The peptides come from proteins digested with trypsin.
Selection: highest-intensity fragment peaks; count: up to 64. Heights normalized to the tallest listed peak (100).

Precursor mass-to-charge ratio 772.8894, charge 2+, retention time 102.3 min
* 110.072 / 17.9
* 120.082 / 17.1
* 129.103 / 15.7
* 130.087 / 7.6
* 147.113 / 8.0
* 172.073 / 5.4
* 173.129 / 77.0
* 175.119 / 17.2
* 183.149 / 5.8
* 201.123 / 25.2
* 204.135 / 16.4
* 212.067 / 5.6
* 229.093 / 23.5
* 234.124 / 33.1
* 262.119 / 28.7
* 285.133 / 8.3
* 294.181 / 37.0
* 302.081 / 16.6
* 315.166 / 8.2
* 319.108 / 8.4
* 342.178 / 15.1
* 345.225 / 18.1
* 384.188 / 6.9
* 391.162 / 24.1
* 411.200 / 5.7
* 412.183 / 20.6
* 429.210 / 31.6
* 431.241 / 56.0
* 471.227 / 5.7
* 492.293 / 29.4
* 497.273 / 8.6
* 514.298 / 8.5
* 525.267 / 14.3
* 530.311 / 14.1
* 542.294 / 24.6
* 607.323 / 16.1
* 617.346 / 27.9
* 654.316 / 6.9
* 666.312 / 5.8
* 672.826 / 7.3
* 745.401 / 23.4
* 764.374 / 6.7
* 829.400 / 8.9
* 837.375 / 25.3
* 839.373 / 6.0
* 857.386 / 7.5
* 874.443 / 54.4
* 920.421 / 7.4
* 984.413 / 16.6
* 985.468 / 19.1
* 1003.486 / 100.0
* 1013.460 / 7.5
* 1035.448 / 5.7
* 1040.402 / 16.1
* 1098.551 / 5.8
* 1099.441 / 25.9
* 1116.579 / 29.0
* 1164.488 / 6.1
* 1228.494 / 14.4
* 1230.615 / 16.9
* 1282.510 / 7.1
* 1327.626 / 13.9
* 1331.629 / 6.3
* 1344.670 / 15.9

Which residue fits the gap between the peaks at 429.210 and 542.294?
The gap is 113.084, which matches leucine or isoleucine (L/I), residue mass 113.084.

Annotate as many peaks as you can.
- imm H, 110.07
- imm F, 120.08
- y1-H2O, 129.10
- y1-NH3, 130.09
- y1, 147.11
- a2, 173.13
- b2, 201.12
- internal NN, 229.09
- internal HF, 285.13
- y2, 294.18
- b3, 315.17
- internal LNN, 342.18
- b4-H2O, 411.20
- b4-NH3, 412.18
- b4, 429.21
- y3, 431.24
- a5, 514.30
- b5-NH3, 525.27
- y4, 530.31
- b5, 542.29
- y5, 617.35
- b6-NH3, 654.32
- y11^2, 672.83
- y6, 745.40
- precursor-NH3^2, 764.37
- y7, 874.44
- y8-H2O, 985.47
- y8, 1003.49
- y9-H2O, 1098.55
- y9, 1116.58
- y10, 1230.62
- y11-NH3, 1327.63

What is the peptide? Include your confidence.
- SLNNLEEQSVHFK [confident]

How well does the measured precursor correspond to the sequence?
Compared with the calculated m/z (772.8888), the error amounts to +0.8 ppm.

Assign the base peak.
The signal at m/z 1003.486 is annotated y8: the last 8 residues (EEQSVHFK), charge 1+.

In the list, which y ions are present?
y1, y2, y3, y4, y5, y6, y7, y8, y9, y10 and y11.

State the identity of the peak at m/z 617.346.
At m/z 617.346: y5, corresponding to the last 5 residues (SVHFK), charge 1+.